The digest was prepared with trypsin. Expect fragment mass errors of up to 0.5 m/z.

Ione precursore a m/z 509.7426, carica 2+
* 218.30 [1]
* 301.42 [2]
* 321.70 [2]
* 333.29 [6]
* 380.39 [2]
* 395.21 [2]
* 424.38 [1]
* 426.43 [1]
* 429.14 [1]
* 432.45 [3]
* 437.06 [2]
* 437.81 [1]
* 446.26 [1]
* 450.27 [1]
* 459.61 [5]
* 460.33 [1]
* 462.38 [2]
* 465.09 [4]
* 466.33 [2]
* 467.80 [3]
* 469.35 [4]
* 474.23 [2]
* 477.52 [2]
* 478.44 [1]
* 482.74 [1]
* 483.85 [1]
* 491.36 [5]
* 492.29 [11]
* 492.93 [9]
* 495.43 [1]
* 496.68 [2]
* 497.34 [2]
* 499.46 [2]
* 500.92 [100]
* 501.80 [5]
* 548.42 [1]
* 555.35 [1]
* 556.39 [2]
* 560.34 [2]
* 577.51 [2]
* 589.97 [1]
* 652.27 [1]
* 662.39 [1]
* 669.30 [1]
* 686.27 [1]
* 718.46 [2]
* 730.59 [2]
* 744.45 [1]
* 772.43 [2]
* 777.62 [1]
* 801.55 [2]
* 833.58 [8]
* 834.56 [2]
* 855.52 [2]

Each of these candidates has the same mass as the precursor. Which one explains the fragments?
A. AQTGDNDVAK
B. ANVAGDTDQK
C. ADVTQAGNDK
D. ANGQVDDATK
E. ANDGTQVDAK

It is E, ANDGTQVDAK.

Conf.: 99%
Ions assigned: 301.42 -> b3+; 333.29 -> y3+; 432.45 -> y4+; 500.92 -> p-H2O++; 560.34 -> y5+; 718.46 -> y7+; 833.58 -> y8+; 834.56 -> y8+ iso1